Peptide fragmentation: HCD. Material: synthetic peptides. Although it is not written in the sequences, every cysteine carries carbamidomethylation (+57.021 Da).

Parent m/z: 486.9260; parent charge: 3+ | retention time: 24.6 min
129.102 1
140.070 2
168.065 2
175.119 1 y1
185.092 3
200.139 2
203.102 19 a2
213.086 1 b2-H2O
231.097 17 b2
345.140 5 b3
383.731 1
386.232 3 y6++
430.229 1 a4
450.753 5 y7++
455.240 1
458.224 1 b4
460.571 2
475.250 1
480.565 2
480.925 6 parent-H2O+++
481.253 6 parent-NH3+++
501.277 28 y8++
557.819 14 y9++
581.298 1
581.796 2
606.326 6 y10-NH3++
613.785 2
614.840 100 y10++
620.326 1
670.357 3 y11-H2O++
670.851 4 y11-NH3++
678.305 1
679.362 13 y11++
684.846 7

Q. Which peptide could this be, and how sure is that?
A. TENITEIAQQRR (confidence 0.99)

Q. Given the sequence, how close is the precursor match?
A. By calculation the m/z is 486.9268, which means an error of -1.7 ppm.

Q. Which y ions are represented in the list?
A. y1, y6, y7, y8, y9, y10 and y11.

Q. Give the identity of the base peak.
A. Identity of m/z 614.840: y10++ - the last 10 residues (NITEIAQQRR), charge 2+.

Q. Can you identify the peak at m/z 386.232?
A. m/z 386.232 represents y6++, namely the last 6 residues (IAQQRR), charge 2+.